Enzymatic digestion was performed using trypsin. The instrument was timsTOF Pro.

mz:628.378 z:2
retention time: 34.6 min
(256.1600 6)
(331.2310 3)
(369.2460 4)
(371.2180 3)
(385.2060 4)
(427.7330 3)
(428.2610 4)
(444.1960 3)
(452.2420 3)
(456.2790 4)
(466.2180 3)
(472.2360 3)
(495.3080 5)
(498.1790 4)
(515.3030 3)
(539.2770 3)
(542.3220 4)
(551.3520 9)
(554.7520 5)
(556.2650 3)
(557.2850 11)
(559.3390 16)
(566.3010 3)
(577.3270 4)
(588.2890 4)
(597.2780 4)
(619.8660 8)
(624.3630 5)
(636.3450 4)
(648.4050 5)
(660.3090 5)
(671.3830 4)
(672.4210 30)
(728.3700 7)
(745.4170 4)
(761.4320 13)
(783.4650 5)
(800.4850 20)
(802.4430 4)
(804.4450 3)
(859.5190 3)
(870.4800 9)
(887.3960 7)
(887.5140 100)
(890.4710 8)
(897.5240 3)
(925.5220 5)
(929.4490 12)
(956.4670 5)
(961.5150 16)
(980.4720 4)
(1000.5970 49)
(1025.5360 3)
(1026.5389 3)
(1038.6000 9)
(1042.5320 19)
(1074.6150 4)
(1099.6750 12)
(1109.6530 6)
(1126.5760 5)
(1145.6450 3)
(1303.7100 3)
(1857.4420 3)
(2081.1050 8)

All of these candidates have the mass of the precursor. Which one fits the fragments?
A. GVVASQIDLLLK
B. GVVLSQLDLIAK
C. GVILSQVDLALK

B fits best.

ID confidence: 0.99
Fragment matches:
mz,ion
331.2310,y3
559.3390,y5
672.4210,y6
800.4850,y7
887.5140,y8
1000.5970,y9
1099.6750,y10
256.1600,b3
369.2460,b4
456.2790,b5
925.5220,b9
1038.6000,b10
1109.6530,b11
542.3220,y5-NH3
783.4650,y7-NH3
870.4800,y8-NH3
619.8660,prec-NH3²⁺